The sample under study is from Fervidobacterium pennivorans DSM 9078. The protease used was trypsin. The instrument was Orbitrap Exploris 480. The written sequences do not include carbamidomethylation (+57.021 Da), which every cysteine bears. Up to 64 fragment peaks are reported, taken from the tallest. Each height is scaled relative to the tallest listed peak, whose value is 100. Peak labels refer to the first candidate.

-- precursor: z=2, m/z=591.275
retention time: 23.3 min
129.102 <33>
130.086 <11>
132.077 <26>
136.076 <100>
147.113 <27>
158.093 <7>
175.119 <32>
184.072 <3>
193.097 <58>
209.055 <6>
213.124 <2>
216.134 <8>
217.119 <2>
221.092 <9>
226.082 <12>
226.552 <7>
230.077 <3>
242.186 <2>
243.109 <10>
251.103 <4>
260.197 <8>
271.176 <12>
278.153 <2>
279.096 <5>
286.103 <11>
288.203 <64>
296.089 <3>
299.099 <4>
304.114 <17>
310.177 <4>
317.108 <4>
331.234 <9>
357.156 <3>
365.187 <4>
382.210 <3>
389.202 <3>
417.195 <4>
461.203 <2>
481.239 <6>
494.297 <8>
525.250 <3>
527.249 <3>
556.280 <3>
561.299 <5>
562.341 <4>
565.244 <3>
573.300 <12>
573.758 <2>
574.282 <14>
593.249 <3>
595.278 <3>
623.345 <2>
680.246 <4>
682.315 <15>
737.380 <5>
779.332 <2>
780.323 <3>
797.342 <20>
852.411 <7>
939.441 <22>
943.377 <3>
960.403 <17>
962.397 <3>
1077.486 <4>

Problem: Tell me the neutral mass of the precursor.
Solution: The calculation (m/z − 1.00728) × 2 returns 1180.535 Da.

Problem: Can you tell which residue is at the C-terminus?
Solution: Lysine, i.e. K.

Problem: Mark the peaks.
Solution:
136.076	imm Y
129.102	y1-H2O
147.113	y1
939.441	y8
226.082	b2-NH3
130.086	y1-NH3
243.109	b2
331.234	y3
260.197	y2
494.297	y4
852.411	y7
737.380	y6
317.108	internal SDN
299.099	internal SDN-H2O
525.250	y9-H2O++
242.186	y2-H2O
623.345	y5

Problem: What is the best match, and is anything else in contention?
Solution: NQSDNEYAIK (firm, 99%)

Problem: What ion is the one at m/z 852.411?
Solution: Ion: y7. m/z: 852.411. Corresponds to the last 7 residues (DNEYAIK), charge 1+.

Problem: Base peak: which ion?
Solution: The peak at m/z 136.076 is imm Y: the immonium ion of tyrosine.

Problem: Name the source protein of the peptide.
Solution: SnoaL-like domain-containing protein (Ferpe_1064, H9UCC8), residues 6 to 15.

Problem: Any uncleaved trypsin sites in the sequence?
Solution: No missed cleavages.